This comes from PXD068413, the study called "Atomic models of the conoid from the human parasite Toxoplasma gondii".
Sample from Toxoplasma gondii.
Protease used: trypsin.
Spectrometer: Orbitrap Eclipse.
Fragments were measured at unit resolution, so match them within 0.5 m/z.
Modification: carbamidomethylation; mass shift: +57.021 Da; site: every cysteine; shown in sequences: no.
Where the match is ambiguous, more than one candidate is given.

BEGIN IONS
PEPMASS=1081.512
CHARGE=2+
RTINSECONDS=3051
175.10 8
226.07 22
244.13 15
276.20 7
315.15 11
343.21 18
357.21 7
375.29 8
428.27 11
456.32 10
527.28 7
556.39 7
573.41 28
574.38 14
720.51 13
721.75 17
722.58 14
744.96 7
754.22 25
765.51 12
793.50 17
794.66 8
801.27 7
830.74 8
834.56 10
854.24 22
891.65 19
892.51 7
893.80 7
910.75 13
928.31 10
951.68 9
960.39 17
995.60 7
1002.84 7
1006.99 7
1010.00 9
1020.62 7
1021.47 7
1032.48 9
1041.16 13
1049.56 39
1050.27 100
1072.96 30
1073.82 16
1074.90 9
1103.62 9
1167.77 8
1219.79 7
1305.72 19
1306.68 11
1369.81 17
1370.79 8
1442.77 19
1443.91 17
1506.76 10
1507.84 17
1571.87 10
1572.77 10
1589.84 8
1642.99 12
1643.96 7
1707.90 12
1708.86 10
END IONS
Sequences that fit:
- GSVVLAEHSDM(+15.99)EGNFPTVTR | very high
Chemical formula: C91H144N26O33S | Theoretical neutral mass: 2161.0110 Da | Species: Toxoplasma gondii | Observed mass: 2161.009 Da | Order not fixed by the main ion series: G1-V3, S9-D10, P16-T17
Fragment assignments: 1072.96 [prec-H2O²⁺]; 573.41 [y5]; 754.22 [y13²⁺]; 854.24 [y15²⁺]; 226.07 [b3-H2O]; 1442.77 [b14]; 891.65 [y8]; 343.21 [b4]; 793.50 [b8]; 1443.91 [b14 isotope]; 960.39 [y17²⁺]; 1369.81 [y12]; 244.13 [b3]; 574.38 [y5 isotope]; 910.75 [y16²⁺]; 720.51 [y6]; 765.51 [a8]; 428.27 [a5]; 315.15 [a4]; 1506.76 [y13]; 834.56 [y7]; 456.32 [b5]; 1571.87 [b15-H2O]; 794.66 [b8 isotope]; 1589.84 [b15]; 1370.79 [y12 isotope]; 375.29 [y3]; 1167.77 [y10]; 175.10 [y1]; 744.96 [y13-H2O²⁺]; 1020.62 [y9]; 995.60 [b10]; 892.51 [y8 isotope]; 556.39 [y5-NH3]; 276.20 [y2]; 527.28 [b6]; 357.21 [y3-H2O]